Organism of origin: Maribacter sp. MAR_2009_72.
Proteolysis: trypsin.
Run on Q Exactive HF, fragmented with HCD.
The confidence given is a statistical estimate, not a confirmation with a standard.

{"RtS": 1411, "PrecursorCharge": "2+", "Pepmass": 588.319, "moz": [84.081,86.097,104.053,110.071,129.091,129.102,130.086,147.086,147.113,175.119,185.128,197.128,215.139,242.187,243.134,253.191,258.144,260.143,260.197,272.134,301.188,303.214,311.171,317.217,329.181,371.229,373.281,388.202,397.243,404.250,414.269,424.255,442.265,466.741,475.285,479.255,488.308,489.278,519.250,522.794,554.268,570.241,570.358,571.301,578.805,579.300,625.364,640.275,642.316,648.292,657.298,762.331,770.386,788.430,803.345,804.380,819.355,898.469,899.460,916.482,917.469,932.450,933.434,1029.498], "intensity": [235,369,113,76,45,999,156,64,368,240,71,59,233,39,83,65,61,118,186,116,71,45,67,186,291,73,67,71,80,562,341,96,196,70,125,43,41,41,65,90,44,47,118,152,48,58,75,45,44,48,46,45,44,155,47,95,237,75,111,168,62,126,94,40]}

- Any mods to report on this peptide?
  None.

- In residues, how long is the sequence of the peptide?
  The peptide has 9 residues.

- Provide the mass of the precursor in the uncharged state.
  1174.623 Da, which is the difference m/z − 1.00728 multiplied by 2.

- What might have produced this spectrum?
  MKQYHDLLK
Probability: 0.90

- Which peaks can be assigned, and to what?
  K-NH3 immonium = 84.081; L/I immonium = 86.097; M immonium = 104.053; H immonium = 110.071; y1-H2O = 129.102; y1-NH3 = 130.086; y1 = 147.113; y2-H2O = 242.187; b2 = 260.143; y2 = 260.197; y3 = 373.281; b3 = 388.202; y4 = 488.308; y8 2+ = 522.794; y5 = 625.364; y6 = 788.430; b6 = 803.345; y7-H2O = 898.469; y7-NH3 = 899.460; y7 = 916.482
Further peaks fit a co-eluting peptide: EIIGNESQER (2+), giving y1 = 175.119; b2 = 243.134; y4 = 519.250; y5 = 648.292; y6 = 762.331; y7 = 819.355